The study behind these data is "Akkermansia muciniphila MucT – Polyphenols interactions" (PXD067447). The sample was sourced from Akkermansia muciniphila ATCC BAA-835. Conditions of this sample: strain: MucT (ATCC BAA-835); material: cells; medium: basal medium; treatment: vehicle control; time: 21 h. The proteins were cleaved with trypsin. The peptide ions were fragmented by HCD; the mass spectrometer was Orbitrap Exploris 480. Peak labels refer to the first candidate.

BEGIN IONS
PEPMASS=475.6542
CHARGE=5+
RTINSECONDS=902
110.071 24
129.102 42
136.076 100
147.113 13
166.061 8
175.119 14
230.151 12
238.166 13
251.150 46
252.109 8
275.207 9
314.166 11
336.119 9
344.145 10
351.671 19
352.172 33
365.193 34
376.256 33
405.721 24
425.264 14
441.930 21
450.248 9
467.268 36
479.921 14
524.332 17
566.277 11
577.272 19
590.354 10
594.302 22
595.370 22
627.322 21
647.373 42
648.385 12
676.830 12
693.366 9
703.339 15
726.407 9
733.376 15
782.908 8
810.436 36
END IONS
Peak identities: y1 +K at 147.113, y2 +K at 275.207, y3 +T at 376.256, y4²⁺ +V at 238.166, y5 +D at 590.354, y6 +G at 647.373, y7 +Y at 810.436, y7²⁺ at 405.721, b2 +LH at 251.150, b3 +N at 365.193, b5 +PD at 577.272, b13²⁺ at 733.376, b14²⁺ +V at 782.908, y1-H2O at 129.102, int(TK) at 230.151, int(HN) at 252.109, int(DYG) at 336.119, Imm-H at 110.071, Imm-Y at 136.076
Rank 1: LHNPDYGKKPSEVVYGDVTKK
Posterior probability: 0.99
Chemical formula: C107H168N28O33 | Precursor mass error: +0.7 ppm | Bond coverage: 11 of 20 | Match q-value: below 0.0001 | Measured neutral mass: 2373.235 Da | Order not shown by the fragments: L1-H2, P4-D5, Y6-V13